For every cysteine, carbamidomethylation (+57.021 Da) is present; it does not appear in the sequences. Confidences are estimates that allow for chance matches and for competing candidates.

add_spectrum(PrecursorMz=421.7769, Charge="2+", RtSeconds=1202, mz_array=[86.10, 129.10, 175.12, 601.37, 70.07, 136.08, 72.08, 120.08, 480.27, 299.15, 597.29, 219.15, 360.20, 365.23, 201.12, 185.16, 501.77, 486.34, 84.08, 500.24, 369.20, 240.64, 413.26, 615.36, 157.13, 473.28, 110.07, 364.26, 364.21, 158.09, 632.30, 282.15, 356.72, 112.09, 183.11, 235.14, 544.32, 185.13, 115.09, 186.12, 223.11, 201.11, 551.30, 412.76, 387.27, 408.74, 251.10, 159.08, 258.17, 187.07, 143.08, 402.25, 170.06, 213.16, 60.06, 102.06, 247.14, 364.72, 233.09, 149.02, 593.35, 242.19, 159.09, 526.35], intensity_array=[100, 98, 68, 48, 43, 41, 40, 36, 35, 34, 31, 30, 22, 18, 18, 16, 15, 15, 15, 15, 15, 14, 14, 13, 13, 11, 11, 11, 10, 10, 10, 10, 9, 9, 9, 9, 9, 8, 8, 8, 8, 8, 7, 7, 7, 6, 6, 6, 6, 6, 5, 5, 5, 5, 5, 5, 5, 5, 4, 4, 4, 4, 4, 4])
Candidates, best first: {"IKDVVIR": "50%", "LKDVIVR": "30%"}
Another sequence also explains some of the peaks.
Identified fragments under the best match: 72.08 immonium V | 84.08 immonium K-NH3 | 86.10 immonium L/I | 112.09 immonium R-NH3 | 158.09 y1-NH3 | 175.12 y1 | 242.19 b2 | 356.72 y6-NH3^2 | 365.23 y6^2 | 387.27 y3 | 486.34 y4 | 601.37 y5

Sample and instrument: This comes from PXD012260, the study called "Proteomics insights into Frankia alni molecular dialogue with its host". Sampled organism(s): Frankia alni ACN14a. Sample details: strain: ACN14a. The digestion used trypsin. Measurements were performed with Q Exactive as the instrument.